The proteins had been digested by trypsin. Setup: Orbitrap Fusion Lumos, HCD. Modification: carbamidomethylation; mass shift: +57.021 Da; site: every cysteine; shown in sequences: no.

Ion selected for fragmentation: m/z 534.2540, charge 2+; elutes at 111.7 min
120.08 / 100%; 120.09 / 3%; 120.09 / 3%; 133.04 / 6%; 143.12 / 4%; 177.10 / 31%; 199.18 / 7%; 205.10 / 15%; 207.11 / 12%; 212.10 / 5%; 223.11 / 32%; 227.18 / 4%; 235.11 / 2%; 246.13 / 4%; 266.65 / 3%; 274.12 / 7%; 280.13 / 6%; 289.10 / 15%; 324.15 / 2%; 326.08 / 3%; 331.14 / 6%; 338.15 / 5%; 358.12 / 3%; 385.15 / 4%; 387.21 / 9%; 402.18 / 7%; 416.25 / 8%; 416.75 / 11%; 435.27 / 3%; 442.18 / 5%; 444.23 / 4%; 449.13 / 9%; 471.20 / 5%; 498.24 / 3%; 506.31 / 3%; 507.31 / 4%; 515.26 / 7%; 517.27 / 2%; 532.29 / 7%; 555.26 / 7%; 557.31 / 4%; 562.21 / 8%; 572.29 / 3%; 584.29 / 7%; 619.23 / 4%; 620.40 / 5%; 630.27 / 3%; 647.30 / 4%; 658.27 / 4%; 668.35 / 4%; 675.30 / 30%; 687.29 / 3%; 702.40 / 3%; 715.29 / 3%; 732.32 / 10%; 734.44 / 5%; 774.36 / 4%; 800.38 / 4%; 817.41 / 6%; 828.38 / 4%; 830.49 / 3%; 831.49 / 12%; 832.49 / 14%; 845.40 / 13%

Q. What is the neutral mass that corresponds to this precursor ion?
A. The expression (m/z − 1.00728) × 2 evaluates to 1066.493 Da.

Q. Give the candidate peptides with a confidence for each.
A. LLCQCLGFG 99%

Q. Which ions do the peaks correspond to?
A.
- imm. F, 120.08
- imm. C(cam), 133.04
- a2, 199.18
- y2-H2O, 205.10
- y2, 223.11
- b2, 227.18
- internal LC-CO, 246.13
- internal LC, 274.12
- y3, 280.13
- internal CQ, 289.10
- internal CLG, 331.14
- b3, 387.21
- internal LCQ, 402.18
- internal CQC, 449.13
- b4-NH3, 498.24
- b4, 515.26
- internal LCQC, 562.21
- a5, 647.30
- b5-NH3, 658.27
- b5, 675.30
- a7, 817.41
- b7-NH3, 828.38
- b7, 845.40